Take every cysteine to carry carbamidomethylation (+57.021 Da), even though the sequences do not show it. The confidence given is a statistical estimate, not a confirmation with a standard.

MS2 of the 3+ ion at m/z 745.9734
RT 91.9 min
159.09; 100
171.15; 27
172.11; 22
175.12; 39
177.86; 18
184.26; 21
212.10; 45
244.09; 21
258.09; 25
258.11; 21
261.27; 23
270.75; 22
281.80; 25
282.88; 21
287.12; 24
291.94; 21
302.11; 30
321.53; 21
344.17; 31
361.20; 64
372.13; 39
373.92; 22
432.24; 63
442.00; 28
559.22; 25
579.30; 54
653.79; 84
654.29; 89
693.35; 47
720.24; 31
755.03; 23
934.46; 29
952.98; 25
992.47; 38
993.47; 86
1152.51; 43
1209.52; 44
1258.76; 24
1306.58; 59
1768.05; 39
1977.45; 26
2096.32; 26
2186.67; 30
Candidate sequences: {"AGDWECPNPGCGNQNFAWR": "99%"}
Modified residues: only the fixed ones
Calculated mass: 2234.9011 Da
Backbone bonds with an ion: 11 of 18
Species: Sparus aurata
Residues the ladder does not order: A1-D3, W4-E5, C6-N8, G12-Q14
Explained peaks:
ion	m/z
W immonium	159.09
y1	175.12
PN internal	212.10
b3	244.09
CP internal	258.09
DW internal	302.11
y2-NH3	344.17
y2	361.20
CPN internal	372.13
y3	432.24
b5	559.22
y4	579.30
y11++	653.79
y11++ isotope	654.29
y5	693.35
y8	992.47
y9	1152.51
y10	1209.52
y11	1306.58

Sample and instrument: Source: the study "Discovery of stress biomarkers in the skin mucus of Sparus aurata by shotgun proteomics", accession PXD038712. The sample was taken from Sparus aurata. Conditions of this sample: material: skin mucus; treatment: hypoxia. Cleaved with trypsin. Instrument | Q Exactive.